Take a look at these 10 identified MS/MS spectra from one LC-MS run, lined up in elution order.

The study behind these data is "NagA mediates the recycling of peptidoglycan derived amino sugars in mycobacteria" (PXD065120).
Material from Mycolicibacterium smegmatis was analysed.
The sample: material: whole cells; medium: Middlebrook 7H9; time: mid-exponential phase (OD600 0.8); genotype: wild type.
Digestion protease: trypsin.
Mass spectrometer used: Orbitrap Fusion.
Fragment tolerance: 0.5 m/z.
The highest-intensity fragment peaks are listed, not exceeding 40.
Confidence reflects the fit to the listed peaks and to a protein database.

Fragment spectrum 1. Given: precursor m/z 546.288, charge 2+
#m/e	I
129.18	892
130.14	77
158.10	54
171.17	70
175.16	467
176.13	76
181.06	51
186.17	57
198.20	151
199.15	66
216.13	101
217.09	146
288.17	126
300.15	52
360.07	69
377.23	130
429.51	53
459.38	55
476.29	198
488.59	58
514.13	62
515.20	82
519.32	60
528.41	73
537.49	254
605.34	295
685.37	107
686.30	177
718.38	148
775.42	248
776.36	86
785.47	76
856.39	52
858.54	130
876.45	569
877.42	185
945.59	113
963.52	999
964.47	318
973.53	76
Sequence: KSTGLEVSDR - 0.99
PTMs: none | Chemical formula: C44H78N14O18 | Matched intensity: 65% | Bonds covered: 8 of 9 | From protein: Isoleucine--tRNA ligase (ileS, A0QX46) | Location: 978-987 | Organism: Mycolicibacterium smegmatis | Order taken from the database: S8-D9
Fragment ions:
158.10: y1-NH3
175.16: y1
198.20: b2-H2O
216.13: b2
300.15: b3-NH3
377.23: y3
476.29: y4
537.49: prec-H2O^2
605.34: y5
718.38: y6
775.42: y7
776.36: y7 M+1
785.47: b8-NH3
858.54: y8-H2O
876.45: y8
877.42: y8 M+1
945.59: y9-H2O
963.52: y9
964.47: y9 M+1

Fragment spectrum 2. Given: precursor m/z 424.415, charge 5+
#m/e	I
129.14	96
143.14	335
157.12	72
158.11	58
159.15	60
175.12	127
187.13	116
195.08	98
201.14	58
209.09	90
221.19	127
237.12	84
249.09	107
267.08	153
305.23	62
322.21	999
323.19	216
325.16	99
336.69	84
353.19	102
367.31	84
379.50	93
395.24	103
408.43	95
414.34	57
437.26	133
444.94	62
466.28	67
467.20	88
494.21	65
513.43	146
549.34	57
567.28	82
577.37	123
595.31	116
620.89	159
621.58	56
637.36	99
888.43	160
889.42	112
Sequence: GAEHVTIAVSGAHGGHTVDFR - 0.99
PTMs: none | Chemical formula: C91H140N30O29 | Matched intensity: 56% | Bonds covered: 11 of 20 | From protein: Flavin-containing monooxygenase FMO (MSMEI_1641, I7FGZ2) | Location: 228-248 | Organism: Mycolicibacterium smegmatis | Order taken from the database: G1-A2, E3-H4, I7-V9, S10-A12, G14-H16, T17-V18
Fragment ions:
129.14: b2
157.12: y1-H2O
175.12: y1
305.23: y2-NH3
322.21: y2
395.24: b4
414.34: y12^3
437.26: y3
444.94: y8^2
466.28: a5
494.21: b5
513.43: y9^2
567.28: a6
577.37: y11^2 or b6-H2O
595.31: b6
620.89: y12^2
637.36: y5
888.43: y8
889.42: y8 M+1

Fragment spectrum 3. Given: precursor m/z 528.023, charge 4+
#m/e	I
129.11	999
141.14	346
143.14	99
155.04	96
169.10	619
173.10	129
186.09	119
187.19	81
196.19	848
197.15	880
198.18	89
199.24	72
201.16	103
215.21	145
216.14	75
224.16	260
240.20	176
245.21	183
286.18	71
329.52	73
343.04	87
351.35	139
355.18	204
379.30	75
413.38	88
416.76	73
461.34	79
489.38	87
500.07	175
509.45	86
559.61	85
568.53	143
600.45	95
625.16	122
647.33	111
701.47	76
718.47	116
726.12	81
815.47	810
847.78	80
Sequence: SKAEAGDSDLHALLPDSARR - 0.90
PTMs: none | Chemical formula: C87H145N29O32 | Matched intensity: 14% | Bonds covered: 7 of 19 | From protein: Propionyl-CoA carboxylase beta chain (MSMEG_4329, A0R0B6) | Location: 221-240 | Organism: Mycolicibacterium smegmatis | Order taken from the database: S1-E4, A5-D7, S8-D9, A12-L14, P15-D16, S17-R20
Fragment ions:
245.21: y4^2
351.35: y6^2
379.30: y10^3
489.38: y4
500.07: y9^2
568.53: y10^2
625.16: y11^2
701.47: y6
726.12: y13^2
847.78: y16^2

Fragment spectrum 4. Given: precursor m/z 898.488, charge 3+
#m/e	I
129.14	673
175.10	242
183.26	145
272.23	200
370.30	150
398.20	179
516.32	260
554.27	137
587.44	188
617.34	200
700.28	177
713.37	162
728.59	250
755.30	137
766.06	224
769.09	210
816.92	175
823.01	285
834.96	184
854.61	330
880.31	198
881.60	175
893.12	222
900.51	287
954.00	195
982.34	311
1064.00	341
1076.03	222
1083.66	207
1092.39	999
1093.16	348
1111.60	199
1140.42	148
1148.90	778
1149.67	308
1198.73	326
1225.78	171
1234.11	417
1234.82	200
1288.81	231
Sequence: KVAVIGYGSQGHAHSLSLRDSGVQVK - 0.90
PTMs: none | Chemical formula: C117H193N37O36 | Matched intensity: 50% | Bonds covered: 8 of 25 | From protein: Ketol-acid reductoisomerase (NADP(+)) (ilvC, A0QUX8) | Location: 20-45 | Organism: Mycolicibacterium smegmatis | Order taken from the database: K1-V2, A3-V4, S9-H14, S15-D20, S21-K26
Fragment ions:
129.14: y1-H2O
370.30: a4
398.20: b4
617.34: y6
713.37: y13^2 or b7-H2O
728.59: y21^3
816.92: b24^3 or y24-H2O^3
823.01: y24^3
954.00: y18^2
982.34: y19^2
1064.00: y20^2
1092.39: y21^2
1148.90: y22^2
1234.11: y24^2
1288.81: y12

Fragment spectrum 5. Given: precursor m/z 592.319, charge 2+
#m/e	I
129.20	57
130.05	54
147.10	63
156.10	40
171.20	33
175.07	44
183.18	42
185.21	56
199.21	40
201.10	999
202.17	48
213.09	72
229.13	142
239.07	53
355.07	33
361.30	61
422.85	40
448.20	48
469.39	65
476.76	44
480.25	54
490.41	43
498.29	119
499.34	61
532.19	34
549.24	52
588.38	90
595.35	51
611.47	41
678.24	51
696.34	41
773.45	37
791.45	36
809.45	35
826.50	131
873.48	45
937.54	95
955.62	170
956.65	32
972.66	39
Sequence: DIETNLHTLK - 0.99
PTMs: none | Chemical formula: C51H86N14O18 | Matched intensity: 61% | Bonds covered: 6 of 9 | From protein: Oxidoreductase YdbC (MSMEG_2475, A0QV76) | Location: 107-116 | Organism: Mycolicibacterium smegmatis | Order taken from the database: D1-I2, T4-N5, T8-L9
Fragment ions:
129.20: y1-H2O
147.10: y1
201.10: a2
229.13: b2
361.30: y3
480.25: y4-H2O
498.29: y4
611.47: y5
809.45: y7-NH3
826.50: y7
937.54: y8-H2O
955.62: y8
956.65: y8 M+1

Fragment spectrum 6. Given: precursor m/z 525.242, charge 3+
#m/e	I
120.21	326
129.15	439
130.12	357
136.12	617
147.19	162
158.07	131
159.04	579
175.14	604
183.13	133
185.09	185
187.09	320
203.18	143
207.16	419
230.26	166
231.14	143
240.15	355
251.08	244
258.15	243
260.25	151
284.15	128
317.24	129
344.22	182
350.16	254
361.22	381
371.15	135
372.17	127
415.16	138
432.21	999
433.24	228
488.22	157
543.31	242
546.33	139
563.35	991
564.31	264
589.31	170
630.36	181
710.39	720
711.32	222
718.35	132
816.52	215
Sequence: EKYGEEQFMAWR - 0.99
PTMs: none | Chemical formula: C71H100N18O21S | Matched intensity: 60% | Bonds covered: 6 of 11 | From protein: 2,3-bisphosphoglycerate-dependent phosphoglycerate mutase (gpmA, A0QR00) | Location: 103-114 | Organism: Mycolicibacterium smegmatis | Order taken from the database: E1-K2, Y3-Q7
Fragment ions:
120.21: immonium F
136.12: immonium Y
158.07: y1-NH3
159.04: immonium W
175.14: y1
230.26: a2
258.15: b2
344.22: y2-NH3
361.22: y2
432.21: y3
433.24: y3 M+1
546.33: y4-NH3
563.35: y4
564.31: y4 M+1
589.31: b5-H2O
710.39: y5
711.32: y5 M+1
718.35: b6-H2O

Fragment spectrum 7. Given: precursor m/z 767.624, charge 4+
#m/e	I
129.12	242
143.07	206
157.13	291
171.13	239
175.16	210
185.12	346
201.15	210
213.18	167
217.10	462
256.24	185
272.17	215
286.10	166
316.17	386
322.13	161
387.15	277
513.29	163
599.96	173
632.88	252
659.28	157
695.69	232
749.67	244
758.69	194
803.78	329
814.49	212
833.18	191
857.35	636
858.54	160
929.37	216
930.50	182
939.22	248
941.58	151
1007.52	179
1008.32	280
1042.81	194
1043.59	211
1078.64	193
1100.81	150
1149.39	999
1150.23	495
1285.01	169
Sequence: TDVAIAAEPDAHYVLISTRDPDEHEFR - 0.99
PTMs: none | Chemical formula: C134H203N37O46 | Matched intensity: 46% | Bonds covered: 14 of 26 | From protein: CysO-cysteine peptidase (MSMEI_4780, I7FR33) | Location: 91-117 | Organism: Mycolicibacterium smegmatis | Order taken from the database: T1-D2, A7-E8, V14-D20, P21-E25
Fragment ions:
157.13: y1-H2O
175.16: y1
217.10: b2
316.17: b3
322.13: y2
387.15: b4
695.69: y17^3
833.18: y21^3
857.35: y14^2
929.37: y7
939.22: y15^2
1007.52: y16^2
1100.81: y18^2
1149.39: y19^2
1285.01: y22^2

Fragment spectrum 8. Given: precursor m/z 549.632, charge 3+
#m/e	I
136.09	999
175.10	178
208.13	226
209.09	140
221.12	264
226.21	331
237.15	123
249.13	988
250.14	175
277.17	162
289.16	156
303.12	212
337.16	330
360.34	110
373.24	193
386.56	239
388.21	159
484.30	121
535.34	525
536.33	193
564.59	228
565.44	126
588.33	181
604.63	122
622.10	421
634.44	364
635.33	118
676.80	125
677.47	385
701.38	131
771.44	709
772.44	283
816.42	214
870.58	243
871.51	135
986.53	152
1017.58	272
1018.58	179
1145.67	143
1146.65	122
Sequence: YIQPQFVHVFVGGR - 0.99
PTMs: none | Chemical formula: C79H115N21O18 | Matched intensity: 64% | Bonds covered: 11 of 13 | From protein: FeS assembly ATPase SufC (sufC, A0QX01) | Location: 215-228 | Organism: Mycolicibacterium smegmatis | Order taken from the database: Y1-I2
Fragment ions:
136.09: immonium Y
175.10: y1
249.13: a2
277.17: b2
289.16: y3
386.56: y7^2
388.21: y4
484.30: b4-H2O
535.34: y5
536.33: y5 M+1
622.10: y11^2
634.44: y6
635.33: y6 M+1
771.44: y7
772.44: y7 M+1
870.58: y8
871.51: y8 M+1
1017.58: y9
1018.58: y9 M+1
1145.67: y10
1146.65: y10 M+1

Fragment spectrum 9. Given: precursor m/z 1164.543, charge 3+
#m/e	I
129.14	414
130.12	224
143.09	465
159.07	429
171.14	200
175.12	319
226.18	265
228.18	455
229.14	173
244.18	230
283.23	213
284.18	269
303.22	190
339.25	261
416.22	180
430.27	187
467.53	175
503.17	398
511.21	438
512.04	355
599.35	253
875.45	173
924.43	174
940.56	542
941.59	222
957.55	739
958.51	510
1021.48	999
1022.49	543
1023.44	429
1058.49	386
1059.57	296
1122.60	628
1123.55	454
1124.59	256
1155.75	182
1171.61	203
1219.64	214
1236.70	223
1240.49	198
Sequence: AVGMGDADWAKPQIGVGSSWNEITPC[+57.0215]NM[+15.9949]SLQR - 0.90
PTMs: carbamidomethylation on C26 and oxidation on M28 | Chemical formula: C148H231N43O49S3 | Matched intensity: 46% | Bonds covered: 8 of 31 | From protein: Dihydroxy-acid dehydratase (ilvD, I7FCR6) | Location: 35-66 | Organism: Mycolicibacterium smegmatis | Order taken from the database: A1-V2, M4-I23, C26-M28, S29-L30
Fragment ions:
143.09: a2
159.07: immonium W
171.14: b2
175.12: y1
228.18: b3
303.22: y2
416.22: b5 or y3
503.17: y4
511.21: y8^2
875.45: a9
924.43: y7
1021.48: y8
1022.49: y8 M+1
1122.60: y9
1123.55: y9 M+1
1171.61: a12

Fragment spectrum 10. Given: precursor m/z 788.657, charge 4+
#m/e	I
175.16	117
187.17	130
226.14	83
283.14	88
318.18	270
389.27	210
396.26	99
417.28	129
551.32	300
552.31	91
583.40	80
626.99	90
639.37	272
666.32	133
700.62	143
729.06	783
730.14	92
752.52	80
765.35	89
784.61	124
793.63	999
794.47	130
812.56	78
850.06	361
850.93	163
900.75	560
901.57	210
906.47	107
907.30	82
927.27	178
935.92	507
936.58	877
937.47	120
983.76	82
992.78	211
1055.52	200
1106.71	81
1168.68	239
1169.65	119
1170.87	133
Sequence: IGFVPQGIGADLIATIEGFSREDVDAYAAR - 0.99
PTMs: none | Chemical formula: C141H219N37O45 | Matched intensity: 67% | Bonds covered: 18 of 29 | From protein: Acetyl-CoA acetyltransferase (MSMEG_5721, A0R466) | Location: 144-173 | Organism: Mycolicibacterium smegmatis | Order taken from the database: I1-F3, P5-I8, G9-A10, R21-D23, A26-A29
Fragment ions:
175.16: y1
318.18: b3
389.27: a4
417.28: b4
551.32: y5
552.31: y5 M+1
583.40: y10^2
626.99: y11^2
666.32: y6
700.62: y12^2
729.06: y13^2
765.35: y7
793.63: y14^2
812.56: b8
850.06: y15^2
900.75: y16^2
935.92: y17^2
992.78: y18^2
1055.52: b11
1106.71: y20^2
1168.68: b12
1169.65: b12 M+1
1170.87: y22^2